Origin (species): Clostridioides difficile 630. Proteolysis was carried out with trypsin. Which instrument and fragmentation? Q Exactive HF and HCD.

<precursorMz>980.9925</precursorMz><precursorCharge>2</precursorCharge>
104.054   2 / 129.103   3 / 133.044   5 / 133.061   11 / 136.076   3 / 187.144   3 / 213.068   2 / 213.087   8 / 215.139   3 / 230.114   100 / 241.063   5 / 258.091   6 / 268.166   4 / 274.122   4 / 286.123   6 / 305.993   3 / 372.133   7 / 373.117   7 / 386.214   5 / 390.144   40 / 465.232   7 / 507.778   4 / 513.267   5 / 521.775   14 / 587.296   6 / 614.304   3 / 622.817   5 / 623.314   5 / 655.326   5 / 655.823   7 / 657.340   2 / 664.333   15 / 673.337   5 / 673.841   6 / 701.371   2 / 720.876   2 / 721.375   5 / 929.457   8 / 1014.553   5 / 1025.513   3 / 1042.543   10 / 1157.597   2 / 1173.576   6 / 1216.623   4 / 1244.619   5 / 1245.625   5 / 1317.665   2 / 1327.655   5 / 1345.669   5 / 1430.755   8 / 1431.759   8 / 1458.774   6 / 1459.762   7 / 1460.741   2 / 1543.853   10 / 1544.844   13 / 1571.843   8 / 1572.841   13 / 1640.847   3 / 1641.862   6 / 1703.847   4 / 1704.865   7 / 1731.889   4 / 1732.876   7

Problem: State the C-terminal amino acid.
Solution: Asparagine [N].

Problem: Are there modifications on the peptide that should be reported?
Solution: Yes, report carbamidomethylation on C16.

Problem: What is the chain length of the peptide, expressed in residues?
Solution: It contains 18 residues.

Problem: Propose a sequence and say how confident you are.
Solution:
1. QTRPAFGGNIMATIIC[Carbamidomethyl]PN | high, 99%

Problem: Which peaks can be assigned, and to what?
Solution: y1 (133.061), y3 (390.144), b2 (230.114), b3 (386.214), b6 (701.371), b9 (929.457), b9++ (465.232), b10 (1042.543), b10++ (521.775), b11 (1173.576), b11++ (587.296), b12 (1244.619), b12++ (622.817), b13 (1345.669), b13++ (673.337), b15 (1571.843), b16 (1731.889), y3-H2O (372.133), y3-NH3 (373.117), b2-NH3 (213.087), b10-NH3 (1025.513), b10-NH3++ (513.267), b12-NH3++ (614.304), b13-H2O (1327.655), b13-H2O++ (664.333), b14-H2O++ (720.876), b14-NH3++ (721.375), a10 (1014.553), a12 (1216.623), a13 (1317.665), int TI-CO (187.144), int TI (215.139), int C[Carbamidomethyl]P (258.091), int IC[Carbamidomethyl] (274.122), immonium M (104.054), immonium C(cam) (133.044), b12++ isotope (623.314), b13++ isotope (673.841), b12 isotope (1245.625), b15 isotope (1572.841)

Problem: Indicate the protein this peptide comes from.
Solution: Alpha-subunit of electron transfer flavoprotein (etfA1, Q188I8), residues 143 to 160.

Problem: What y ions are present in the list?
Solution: y1 and y3.

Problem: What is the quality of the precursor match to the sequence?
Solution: The theoretical m/z is 980.9902, which gives an error of +2.3 ppm.

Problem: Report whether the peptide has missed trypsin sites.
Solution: The peptide contains none.